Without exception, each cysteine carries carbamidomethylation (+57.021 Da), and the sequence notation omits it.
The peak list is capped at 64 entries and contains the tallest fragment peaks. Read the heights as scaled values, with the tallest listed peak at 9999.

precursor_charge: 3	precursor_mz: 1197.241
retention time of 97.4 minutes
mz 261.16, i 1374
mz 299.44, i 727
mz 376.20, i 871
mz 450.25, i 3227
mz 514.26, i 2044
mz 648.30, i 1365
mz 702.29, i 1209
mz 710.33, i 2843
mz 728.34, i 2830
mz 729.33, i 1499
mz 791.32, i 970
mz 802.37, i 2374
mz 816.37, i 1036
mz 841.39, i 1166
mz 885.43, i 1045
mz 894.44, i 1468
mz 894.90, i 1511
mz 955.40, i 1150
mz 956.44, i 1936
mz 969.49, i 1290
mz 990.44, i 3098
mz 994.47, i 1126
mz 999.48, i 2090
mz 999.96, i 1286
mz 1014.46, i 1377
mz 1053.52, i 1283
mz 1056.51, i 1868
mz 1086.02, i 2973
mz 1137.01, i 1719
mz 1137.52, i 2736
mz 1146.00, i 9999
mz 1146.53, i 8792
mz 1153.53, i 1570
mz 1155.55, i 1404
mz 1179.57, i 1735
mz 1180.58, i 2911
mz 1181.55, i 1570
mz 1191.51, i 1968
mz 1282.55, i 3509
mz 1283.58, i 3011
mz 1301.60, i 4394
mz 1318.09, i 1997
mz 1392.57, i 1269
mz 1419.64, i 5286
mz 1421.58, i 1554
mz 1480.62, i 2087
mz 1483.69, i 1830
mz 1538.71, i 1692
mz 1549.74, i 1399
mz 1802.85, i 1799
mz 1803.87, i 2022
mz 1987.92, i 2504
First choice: RSAAEMYGSVTEHPSPSPLLSSSFDLDYDFQR (prob. 90%)
Modifications: none | Elemental formula: C157H233N41O54S | Calculated mass: 3588.6467 Da | Protein: Heterogeneous nuclear ribonucleoproteins C1/C2 (HNRNPC, P07910) | Position in protein: 99-130 | Organism: Homo sapiens
Fragment assignments: 450.25: y3+, 728.34: y5+, 956.44: y7+, 1802.85: y15+, 1086.02: y19++, 1153.53: b11+, 1282.55: b12+, 1419.64: b13+, 710.33: b13++, 802.37: b15++, 999.48: b19++

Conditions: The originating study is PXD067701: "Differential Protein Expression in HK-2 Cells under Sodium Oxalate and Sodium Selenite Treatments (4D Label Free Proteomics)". The origin of the sample is Homo sapiens. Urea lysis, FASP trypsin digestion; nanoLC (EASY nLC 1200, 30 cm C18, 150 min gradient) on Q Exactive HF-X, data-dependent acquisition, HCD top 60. Sample details: strain: HK-2; material: cells; treatment: sodium oxalate. Protein cleavage by trypsin. Fragmentation | HCD.